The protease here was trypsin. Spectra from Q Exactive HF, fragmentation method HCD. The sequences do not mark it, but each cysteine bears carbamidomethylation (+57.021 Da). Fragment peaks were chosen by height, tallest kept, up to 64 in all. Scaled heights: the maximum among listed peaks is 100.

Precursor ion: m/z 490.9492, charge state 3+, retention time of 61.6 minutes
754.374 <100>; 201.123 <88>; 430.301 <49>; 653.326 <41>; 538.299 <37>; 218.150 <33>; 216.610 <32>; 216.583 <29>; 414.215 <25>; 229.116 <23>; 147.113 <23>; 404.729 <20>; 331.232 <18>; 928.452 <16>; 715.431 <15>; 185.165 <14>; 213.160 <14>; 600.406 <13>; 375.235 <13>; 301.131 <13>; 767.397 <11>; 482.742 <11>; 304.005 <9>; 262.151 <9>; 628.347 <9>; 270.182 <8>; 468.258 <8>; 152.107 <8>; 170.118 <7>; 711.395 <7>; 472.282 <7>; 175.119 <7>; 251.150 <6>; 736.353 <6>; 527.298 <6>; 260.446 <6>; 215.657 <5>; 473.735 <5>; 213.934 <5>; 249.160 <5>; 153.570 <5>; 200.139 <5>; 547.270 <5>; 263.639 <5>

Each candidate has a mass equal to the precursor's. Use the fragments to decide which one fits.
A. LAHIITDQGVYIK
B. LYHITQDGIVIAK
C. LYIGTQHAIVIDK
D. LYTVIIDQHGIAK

B
Counting the matched b and y ions gives 1 for A, 11 for B, 1 for C and 3 for D.

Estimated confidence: high, 99%
Annotation: 201.123 y2-NH3 | 430.301 y4 | 218.150 y2 | 414.215 b3 | 147.113 y1 | 331.232 y3 | 928.452 b8 | 715.431 y7 | 600.406 y6 | 628.347 b5 | 270.182 int GIV | 527.298 b4 | 215.657 y4++ | 249.160 a2 | 200.139 y2-H2O